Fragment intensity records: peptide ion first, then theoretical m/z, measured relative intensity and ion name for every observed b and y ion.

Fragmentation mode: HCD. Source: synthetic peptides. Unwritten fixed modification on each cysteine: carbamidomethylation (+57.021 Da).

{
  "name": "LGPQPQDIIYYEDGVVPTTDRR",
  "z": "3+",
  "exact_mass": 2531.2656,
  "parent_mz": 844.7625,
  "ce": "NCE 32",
  "mz_array": [166.114,171.113,175.119,268.166,274.151,331.220,373.201,396.224,422.735,500.780,558.294,622.815,704.347,745.395,785.878,842.420,844.464,898.963,956.476,1000.553,1069.032,1115.580,1244.623,1407.686],
  "intensity_array": [38,6,44,5,3,100,36,48,15,100,13,7,23,24,54,42,28,68,22,62,12,9,8,5],
  "label": ["y_2^2+","b_2","y_1","b_3","y_4^2+","y_2","y_6^2+","b_4","y_7^2+","y_9^2+","y_10^2+","y_11^2+","y_12^2+","y_6","y_13^2+","y_14^2+","y_7","y_15^2+","y_16^2+","y_9","y_18^2+","y_10","y_11","y_12"]
}

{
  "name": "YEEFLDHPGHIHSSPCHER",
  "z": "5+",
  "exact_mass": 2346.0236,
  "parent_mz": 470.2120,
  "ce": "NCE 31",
  "mz_array": [175.119,221.114,293.113,304.162,337.147,349.656,374.842,420.528,422.156,436.688,441.220,471.886,505.217,517.573,555.915,561.759,593.609,601.251,630.289,642.632,658.799,698.304,707.326,785.336,833.369,872.368,1009.427],
  "intensity_array": [32,5,29,22,21,54,8,3,4,16,52,40,44,20,24,9,19,19,11,19,17,71,100,28,10,57,21],
  "label": ["y_1","y_3^2+","b_2","y_2","y_8^3+","y_5^2+","y_9^3+","y_10^3+","b_3","y_7^2+","y_3","y_12^3+","y_8^2+","y_13^3+","y_14^3+","y_9^2+","y_15^3+","y_4","y_10^2+","y_16^3+","y_11^2+","y_5","y_12^2+","y_6","y_14^2+","y_7","y_8"]
}

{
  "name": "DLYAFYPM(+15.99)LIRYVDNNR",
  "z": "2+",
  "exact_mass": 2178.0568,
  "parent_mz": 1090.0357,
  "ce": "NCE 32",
  "mz_array": [175.119,229.118,289.162,392.182,403.205,463.219,518.232,581.820,610.287,617.300,703.864,773.350,780.363,785.396,894.448,1032.522,1776.867],
  "intensity_array": [17,10,4,25,100,27,6,4,13,2,4,6,6,2,1,19,7],
  "label": ["y_1","b_2","y_2","b_3","y_3","b_4","y_4","y_9^2+","b_5","y_5","y_11^2+","b_6","y_6","y_12^2+","y_14^2+","y_16^2+","b_14"]
}

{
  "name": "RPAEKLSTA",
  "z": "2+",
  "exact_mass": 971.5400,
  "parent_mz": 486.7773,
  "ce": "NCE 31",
  "mz_array": [191.103,278.135,348.214,391.730,408.727,442.253,454.241,582.336,695.420,782.452,816.446],
  "intensity_array": [61,13,31,33,9,40,42,66,100,40,9],
  "label": ["y_2","y_3","b_6^2+","b_7^2+","y_8^2+","b_8^2+","b_4","b_5","b_6","b_7","y_8"]
}

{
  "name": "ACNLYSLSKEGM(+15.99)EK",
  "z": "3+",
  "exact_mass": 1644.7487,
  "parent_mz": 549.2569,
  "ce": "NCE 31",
  "mz_array": [147.113,232.075,276.155,346.118,369.179,412.695,459.202,469.237,480.212,512.753,594.284,609.255,650.826,707.848,737.350,787.863,824.382,937.466,1024.498,1187.561],
  "intensity_array": [4,36,2,8,1,7,3,4,10,22,54,11,37,100,10,24,24,12,28,17],
  "label": ["y_1","b_2","y_2","b_3","y_6^2+","y_7^2+","b_4","y_8^2+","y_4","y_9^2+","y_10^2+","y_5","y_11^2+","y_12^2+","y_6","y_13^2+","y_7","y_8","y_9","y_10"]
}

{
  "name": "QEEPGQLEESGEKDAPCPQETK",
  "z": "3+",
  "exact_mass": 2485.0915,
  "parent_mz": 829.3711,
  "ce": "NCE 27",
  "mz_array": [147.113,248.160,258.108,387.151,602.314,723.830,852.873,859.398,909.415,930.435,1001.955,1050.481,1115.002,1179.524,1359.621],
  "intensity_array": [9,13,21,21,17,9,19,28,27,18,17,100,17,11,10],
  "label": ["y_1","y_2","b_2","b_3","y_5","y_13^2+","y_15^2+","y_7","y_16^2+","y_8","y_18^2+","y_19^2+","y_20^2+","y_21^2+","y_12"]
}

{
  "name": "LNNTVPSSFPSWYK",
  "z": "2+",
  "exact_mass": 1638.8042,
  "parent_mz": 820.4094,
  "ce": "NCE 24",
  "mz_array": [147.113,228.134,310.176,342.177,443.225,496.255,542.293,549.766,583.287,599.301,639.346,680.340,706.846,726.378,813.410,827.409,914.441,960.479,1001.473,1098.526,1197.594,1298.642,1330.643,1412.684,1493.706,1526.727],
  "intensity_array": [1,5,2,4,9,1,14,1,1,1,1,8,1,1,1,2,1,1,1,100,7,3,1,2,1,1],
  "label": ["y_1","b_2","y_2","b_3","b_4","y_3","b_5","y_9^2+","y_4","y_10^2+","b_6","y_5","y_12^2+","b_7","b_8","y_6","y_7","b_9","y_8","y_9","y_10","y_11","b_12","y_12","b_13","y_13"]
}

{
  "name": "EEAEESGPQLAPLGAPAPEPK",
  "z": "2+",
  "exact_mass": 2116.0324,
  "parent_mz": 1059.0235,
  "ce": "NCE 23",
  "mz_array": [244.166,470.261,638.351,675.247,732.268,766.409,929.981,976.546,1047.583,1070.464,1141.501,1442.800,1529.832],
  "intensity_array": [10,8,34,7,7,11,12,100,40,12,47,9,7],
  "label": ["y_2","y_4","y_6","b_6","b_7","y_8","y_19^2+","y_10","y_11","b_10","b_11","y_15","y_16"]
}

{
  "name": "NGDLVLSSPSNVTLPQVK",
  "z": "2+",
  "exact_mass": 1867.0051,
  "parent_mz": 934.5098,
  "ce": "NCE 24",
  "mz_array": [147.113,172.072,287.099,400.183,471.293,499.251,612.335,685.424,699.367,786.399,985.568,1082.620,1169.652,1183.595,1256.684,1369.769,1397.727,1468.837],
  "intensity_array": [5,8,31,49,100,41,25,12,15,13,5,77,40,9,76,69,9,17],
  "label": ["y_1","b_2","b_3","b_4","y_4","b_5","b_6","y_6","b_7","b_8","y_9","y_10","y_11","b_12","y_12","y_13","b_14","y_14"]
}